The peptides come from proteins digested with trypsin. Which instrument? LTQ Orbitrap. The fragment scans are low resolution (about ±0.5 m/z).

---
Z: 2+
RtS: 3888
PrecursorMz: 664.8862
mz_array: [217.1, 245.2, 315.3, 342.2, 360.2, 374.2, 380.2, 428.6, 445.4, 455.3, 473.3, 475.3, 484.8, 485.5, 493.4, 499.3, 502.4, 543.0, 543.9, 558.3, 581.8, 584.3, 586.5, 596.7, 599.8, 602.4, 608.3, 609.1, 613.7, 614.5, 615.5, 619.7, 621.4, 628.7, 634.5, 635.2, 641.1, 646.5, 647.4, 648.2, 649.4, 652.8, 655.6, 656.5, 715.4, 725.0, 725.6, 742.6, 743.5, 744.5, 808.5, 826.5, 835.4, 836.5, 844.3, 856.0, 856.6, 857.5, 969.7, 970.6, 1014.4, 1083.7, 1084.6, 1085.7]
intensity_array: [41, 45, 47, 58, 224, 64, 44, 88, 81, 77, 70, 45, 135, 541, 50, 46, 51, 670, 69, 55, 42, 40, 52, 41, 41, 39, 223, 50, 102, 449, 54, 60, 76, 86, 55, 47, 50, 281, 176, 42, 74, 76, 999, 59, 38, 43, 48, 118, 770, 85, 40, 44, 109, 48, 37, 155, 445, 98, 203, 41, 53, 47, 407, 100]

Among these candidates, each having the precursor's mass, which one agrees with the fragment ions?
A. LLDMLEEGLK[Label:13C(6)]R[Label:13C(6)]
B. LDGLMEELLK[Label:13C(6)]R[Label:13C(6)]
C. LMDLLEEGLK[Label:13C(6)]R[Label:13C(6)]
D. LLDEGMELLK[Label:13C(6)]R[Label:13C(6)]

LMDLLEEGLK[Label:13C(6)]R[Label:13C(6)], choice C.

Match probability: 0.99
Marked peaks: 315.3 is y2; 614.5 is y5; 743.5 is y6; 856.6 is y7; 969.7 is y8; 1084.6 is y9; 543.0 is y9++; 608.3 is y10++; 245.2 is b2; 360.2 is b3; 473.3 is b4; 586.5 is b5; 715.4 is b6; 1014.4 is b9; 342.2 is b3-H2O; 455.3 is b4-H2O; 826.5 is b7-H2O; 217.1 is a2; 445.4 is a4; 485.5 is y4 or y8++; 655.6 is precursor-H2O++; 615.5 is y5 isotope; 744.5 is y6 isotope; 857.5 is y7 isotope; 970.6 is y8 isotope; 1085.7 is y9 isotope